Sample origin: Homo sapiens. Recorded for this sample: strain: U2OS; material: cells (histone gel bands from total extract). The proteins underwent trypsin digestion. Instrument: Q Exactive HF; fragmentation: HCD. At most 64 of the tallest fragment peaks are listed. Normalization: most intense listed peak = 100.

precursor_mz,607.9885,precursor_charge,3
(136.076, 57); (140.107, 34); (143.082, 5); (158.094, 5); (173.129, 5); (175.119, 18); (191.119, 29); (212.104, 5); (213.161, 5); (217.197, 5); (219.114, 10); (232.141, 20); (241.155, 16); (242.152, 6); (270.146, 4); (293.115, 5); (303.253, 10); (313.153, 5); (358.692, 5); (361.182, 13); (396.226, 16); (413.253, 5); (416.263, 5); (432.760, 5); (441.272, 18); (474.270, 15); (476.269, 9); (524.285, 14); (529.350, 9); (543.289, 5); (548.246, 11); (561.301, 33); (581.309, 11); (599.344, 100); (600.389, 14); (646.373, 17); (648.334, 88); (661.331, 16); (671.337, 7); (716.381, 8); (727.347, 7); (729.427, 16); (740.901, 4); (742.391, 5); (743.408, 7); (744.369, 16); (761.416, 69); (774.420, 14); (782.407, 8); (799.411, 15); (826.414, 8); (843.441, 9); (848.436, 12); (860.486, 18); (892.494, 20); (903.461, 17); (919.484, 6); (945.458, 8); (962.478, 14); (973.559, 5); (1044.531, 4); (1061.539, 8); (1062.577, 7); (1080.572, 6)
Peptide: AFPNK(prop)QGYVLSSIEGR (likely, 70%)
Neutral mass: 1820.944 Da
Marked peaks: 175.12: y1; 232.14: y2; 361.18: y3; 474.27: y4; 561.30: y5; 648.33: y6; 761.42: y7; 860.49: y8; 1080.57: y10; 219.11: b2; 742.39: b6; 799.41: b7; 962.48: b8; 1061.54: b9; 158.09: y1-NH3; 543.29: y5-H2O; 743.41: y7-H2O; 945.46: b8-NH3; 191.12: a2; 212.10: internal PN; 213.16: internal VL; 396.23: internal PNK(prop); 524.29: internal PNK(prop)Q; 581.31: internal PNK(prop)QG; 744.37: internal PNK(prop)QGY; 136.08: immonium Y